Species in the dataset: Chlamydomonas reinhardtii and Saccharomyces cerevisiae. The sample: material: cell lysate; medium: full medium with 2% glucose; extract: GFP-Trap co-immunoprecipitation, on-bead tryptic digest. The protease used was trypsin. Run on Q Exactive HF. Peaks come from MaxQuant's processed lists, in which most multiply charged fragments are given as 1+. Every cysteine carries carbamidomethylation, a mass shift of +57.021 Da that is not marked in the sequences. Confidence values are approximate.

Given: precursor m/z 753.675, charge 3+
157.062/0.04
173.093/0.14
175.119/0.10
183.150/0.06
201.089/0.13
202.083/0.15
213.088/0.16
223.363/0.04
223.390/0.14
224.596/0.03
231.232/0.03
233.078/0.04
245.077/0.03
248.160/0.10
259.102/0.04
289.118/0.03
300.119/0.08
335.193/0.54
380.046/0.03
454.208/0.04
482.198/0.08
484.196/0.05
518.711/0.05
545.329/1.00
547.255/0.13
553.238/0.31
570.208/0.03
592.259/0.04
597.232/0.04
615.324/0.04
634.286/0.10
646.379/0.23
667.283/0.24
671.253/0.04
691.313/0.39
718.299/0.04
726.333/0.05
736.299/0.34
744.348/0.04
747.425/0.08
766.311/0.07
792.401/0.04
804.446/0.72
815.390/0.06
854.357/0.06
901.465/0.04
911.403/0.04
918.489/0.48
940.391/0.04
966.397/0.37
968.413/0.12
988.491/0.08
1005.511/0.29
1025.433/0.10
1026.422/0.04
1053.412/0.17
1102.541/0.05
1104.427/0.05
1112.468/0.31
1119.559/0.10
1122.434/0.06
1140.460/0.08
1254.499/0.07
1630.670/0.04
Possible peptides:
1. AEGSHANSPDSSNSNGTTPISTK [99%]
Mods: none; Chemical formula: C89H143N29O40; Theoretical neutral mass: 2258.0047 Da; Intensity explained: 76%; Organism: Saccharomyces cerevisiae; Observed mass: 2258.003 Da; Order not shown by the fragments: A1-E2, G3-H5, S8-D10, P19-I20, T22-K23
Fragment assignments:
- 248.16: y2
- 335.19: y3
- 545.33: y5
- 646.38: y6
- 747.43: y7
- 804.45: y8
- 918.49: y9
- 1005.51: y10
- 1119.56: y11
- 201.09: b2
- 482.20: b5
- 553.24: b6
- 667.28: b7
- 966.40: b10
- 1053.41: b11
- 1140.46: b12
- 1254.50: b13
- 901.47: y9-NH3
- 988.49: y10-NH3
- 1102.54: y11-NH3
- 744.35: y15-H2O++
- 736.30: b8-H2O
- 1122.43: b12-H2O
- 173.09: a2
- 454.21: a5
- 1025.43: a11
- 1112.47: a12
- 202.08: int NS
- 213.09: int PD
- 259.10: int SNG
- 300.12: int SPD